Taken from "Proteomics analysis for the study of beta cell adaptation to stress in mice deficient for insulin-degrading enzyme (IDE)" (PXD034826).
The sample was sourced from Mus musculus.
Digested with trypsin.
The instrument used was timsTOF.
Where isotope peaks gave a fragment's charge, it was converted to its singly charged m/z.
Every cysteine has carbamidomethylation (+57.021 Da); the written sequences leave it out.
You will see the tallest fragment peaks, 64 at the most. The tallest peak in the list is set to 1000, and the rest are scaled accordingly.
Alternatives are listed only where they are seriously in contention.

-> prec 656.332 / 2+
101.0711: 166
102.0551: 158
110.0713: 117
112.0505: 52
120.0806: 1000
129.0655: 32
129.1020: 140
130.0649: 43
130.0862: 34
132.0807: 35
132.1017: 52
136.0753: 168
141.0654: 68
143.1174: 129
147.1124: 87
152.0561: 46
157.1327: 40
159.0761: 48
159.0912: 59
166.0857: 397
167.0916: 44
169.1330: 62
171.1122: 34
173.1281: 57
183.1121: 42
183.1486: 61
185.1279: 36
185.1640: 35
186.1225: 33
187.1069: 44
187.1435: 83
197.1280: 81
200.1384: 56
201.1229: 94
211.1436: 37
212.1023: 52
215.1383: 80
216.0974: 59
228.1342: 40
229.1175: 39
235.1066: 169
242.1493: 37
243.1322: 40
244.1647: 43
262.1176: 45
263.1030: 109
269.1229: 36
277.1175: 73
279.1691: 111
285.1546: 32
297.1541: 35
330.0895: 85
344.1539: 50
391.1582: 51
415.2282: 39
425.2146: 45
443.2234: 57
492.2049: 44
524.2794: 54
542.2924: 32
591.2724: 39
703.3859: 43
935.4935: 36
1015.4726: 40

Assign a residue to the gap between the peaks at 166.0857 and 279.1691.
Observed difference: 113.0834. Matching residue: leucine or isoleucine (L/I). Residue mass: 113.0841.

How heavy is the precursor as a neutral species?
Subtract 1.00728 from the m/z and multiply the result by 2: 1310.649 Da.

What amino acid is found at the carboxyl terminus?
Phenylalanine, F.

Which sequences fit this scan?
GTQGVVTNFEIF
Est. probability: 99%

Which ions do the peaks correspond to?
120.0806 is immonium F, 166.0857 is y1, 101.0711 is immonium Q, 102.0551 is immonium E, 279.1691 is y2, 141.0654 is b2-H2O, 443.2234 is b5, 524.2794 is b6-H2O, 391.1582 is int(NFE), 344.1539 is b4, 159.0761 is b2, 425.2146 is b5-H2O, 492.2049 is int(TNFE), 1015.4726 is b10-H2O, 415.2282 is a5, 269.1229 is b3-H2O, 542.2924 is b6, 285.1546 is int(QGV)